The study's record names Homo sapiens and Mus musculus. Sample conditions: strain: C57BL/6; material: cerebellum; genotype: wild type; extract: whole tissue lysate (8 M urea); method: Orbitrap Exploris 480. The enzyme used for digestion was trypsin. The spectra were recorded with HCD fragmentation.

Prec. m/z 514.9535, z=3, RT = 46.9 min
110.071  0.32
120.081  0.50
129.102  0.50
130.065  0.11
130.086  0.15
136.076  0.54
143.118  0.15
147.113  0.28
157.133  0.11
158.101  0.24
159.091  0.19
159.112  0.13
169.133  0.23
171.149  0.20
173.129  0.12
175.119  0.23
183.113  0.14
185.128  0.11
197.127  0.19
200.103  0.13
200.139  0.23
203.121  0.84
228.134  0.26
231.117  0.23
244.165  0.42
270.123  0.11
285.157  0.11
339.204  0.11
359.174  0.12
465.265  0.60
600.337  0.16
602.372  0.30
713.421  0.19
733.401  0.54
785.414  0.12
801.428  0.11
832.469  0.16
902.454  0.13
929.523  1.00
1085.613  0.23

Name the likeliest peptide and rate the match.
- MVQVGVPVMAIRDK (confidence 99%)

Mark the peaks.
129.102 y1-18, 130.086 y1-17, 147.113 y1, 157.133 internal-AI-28, 169.133 internal-VP-28, 185.128 internal-AI, 197.127 internal-VP, 200.139 internal-VQ-28, 203.121 a2, 228.134 internal-VQ, 231.117 b2, 285.157 internal-QVG, 359.174 b3, 465.265 y8^2+, 733.401 y6, 832.469 y7, 929.523 y8, 1085.613 y10

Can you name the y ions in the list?
y1, y6, y7, y8 and y10.